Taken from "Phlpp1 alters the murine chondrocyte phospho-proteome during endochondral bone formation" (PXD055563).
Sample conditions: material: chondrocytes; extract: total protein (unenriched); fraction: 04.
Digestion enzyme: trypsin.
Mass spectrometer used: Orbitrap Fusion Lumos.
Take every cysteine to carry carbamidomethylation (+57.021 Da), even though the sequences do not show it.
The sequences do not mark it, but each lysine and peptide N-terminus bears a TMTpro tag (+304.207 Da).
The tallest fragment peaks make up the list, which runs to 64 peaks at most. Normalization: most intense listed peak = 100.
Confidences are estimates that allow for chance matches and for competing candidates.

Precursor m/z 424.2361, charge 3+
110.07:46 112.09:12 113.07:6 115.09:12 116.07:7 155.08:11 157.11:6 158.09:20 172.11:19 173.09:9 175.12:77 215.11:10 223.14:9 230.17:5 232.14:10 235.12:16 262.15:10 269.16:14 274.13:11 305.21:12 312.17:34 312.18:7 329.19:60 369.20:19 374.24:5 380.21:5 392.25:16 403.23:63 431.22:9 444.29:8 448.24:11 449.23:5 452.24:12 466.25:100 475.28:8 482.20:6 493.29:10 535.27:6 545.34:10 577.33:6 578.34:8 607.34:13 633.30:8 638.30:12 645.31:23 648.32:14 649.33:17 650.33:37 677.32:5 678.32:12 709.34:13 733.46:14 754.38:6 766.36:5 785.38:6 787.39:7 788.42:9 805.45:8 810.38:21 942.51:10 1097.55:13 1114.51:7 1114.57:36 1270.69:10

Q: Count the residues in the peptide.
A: It has 9 residues.

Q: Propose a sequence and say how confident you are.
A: RTAGDHPGR
Confidence: firm
Other contenders: -

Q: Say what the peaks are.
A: 175.12 is y1 +R; 232.14 is y2 +G; 329.19 is y3 +P; 466.25 is y4 +H; 638.30 is y6 +GD; 709.34 is y7 +A; 810.38 is y8 +T; 805.45 is b5; 403.23 is b5++; 942.51 is b6 +H; 157.11 is y1-H2O; 158.09 is y1-NH3; 215.11 is y2-NH3; 312.17 is y3-NH3; 448.24 is y4-H2O; 449.23 is y4-NH3; 545.34 is b2-NH3; 788.42 is b5-NH3; 1270.69 is parent; 155.08 is int. PG; 173.09 is int. TA; 235.12 is int. HP; 110.07 is H immonium; 112.09 is R-NH3 immonium; 305.21 is whole tag